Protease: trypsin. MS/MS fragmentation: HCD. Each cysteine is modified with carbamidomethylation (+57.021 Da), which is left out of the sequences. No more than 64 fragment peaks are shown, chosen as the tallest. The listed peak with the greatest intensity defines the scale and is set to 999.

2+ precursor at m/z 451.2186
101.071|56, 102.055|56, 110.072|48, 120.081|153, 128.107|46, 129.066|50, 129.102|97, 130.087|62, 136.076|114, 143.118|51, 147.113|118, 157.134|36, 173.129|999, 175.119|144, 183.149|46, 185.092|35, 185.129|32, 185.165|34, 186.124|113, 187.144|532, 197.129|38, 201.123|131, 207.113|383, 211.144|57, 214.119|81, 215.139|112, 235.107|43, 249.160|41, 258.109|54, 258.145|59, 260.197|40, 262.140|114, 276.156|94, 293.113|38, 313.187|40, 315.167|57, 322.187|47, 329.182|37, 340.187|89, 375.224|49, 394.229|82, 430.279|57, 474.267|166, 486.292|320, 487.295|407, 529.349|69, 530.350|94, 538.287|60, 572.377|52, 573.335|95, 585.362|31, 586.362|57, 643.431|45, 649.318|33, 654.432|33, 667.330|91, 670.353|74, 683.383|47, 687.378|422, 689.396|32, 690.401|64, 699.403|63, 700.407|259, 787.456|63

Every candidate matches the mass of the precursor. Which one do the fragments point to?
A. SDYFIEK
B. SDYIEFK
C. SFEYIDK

Candidate C. Matches among the b and y ions: 2 for A, 1 for B and 6 for C.

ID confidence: good, 95%
Matched peaks: Imm-E = 102.055 | Imm-F = 120.081 | y1-H2O+ = 129.102 | y1-NH3+ = 130.087 | Imm-Y = 136.076 | y1+ = 147.113 | a2+ = 207.113 | b2+ = 235.107 | y2+ = 262.140 | y3+ = 375.224 | y4+ = 538.287 | y5-H2O+ = 649.318 | y5+ = 667.330